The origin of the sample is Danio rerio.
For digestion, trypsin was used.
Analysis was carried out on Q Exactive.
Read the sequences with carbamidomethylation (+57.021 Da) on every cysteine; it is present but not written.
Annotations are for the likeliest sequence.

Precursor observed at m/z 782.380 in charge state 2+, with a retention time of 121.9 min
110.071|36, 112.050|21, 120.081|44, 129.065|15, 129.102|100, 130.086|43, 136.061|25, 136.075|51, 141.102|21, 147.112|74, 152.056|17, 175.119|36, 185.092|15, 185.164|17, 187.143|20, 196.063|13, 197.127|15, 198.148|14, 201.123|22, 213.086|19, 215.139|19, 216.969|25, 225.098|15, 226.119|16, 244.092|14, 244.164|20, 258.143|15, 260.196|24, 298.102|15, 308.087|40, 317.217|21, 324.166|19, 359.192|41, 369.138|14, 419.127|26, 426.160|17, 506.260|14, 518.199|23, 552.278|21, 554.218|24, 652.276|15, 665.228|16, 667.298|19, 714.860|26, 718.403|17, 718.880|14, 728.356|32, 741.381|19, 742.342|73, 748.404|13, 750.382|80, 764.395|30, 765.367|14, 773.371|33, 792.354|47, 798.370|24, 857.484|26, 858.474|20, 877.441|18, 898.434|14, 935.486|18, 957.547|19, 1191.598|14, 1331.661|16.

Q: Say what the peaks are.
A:
| m/z | ion |
|---|---|
| 129.102 | y1-H2O |
| 130.086 | y1-NH3 |
| 141.102 | a2 |
| 147.112 | y1 |
| 226.119 | b3 |
| 260.196 | y2 |
| 317.217 | y3 |
| 748.404 | y7 |
| 750.382 | precursor-CH4SO++ |
| 773.371 | precursor-H2O++ |
| 877.441 | y8 |
| 1191.598 | y11 |
| 1331.661 | y13-CH4SO |

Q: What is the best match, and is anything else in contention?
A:
* APGM(ox)NSLEQGM(ox)VGLK - almost certain, 98%

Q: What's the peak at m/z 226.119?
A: Ion b3 is the peak at m/z 226.119: the first 3 residues (APG), charge 1+.

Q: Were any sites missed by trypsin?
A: The peptide contains none.

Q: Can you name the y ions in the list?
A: y1, y2, y3, y7, y8 and y11.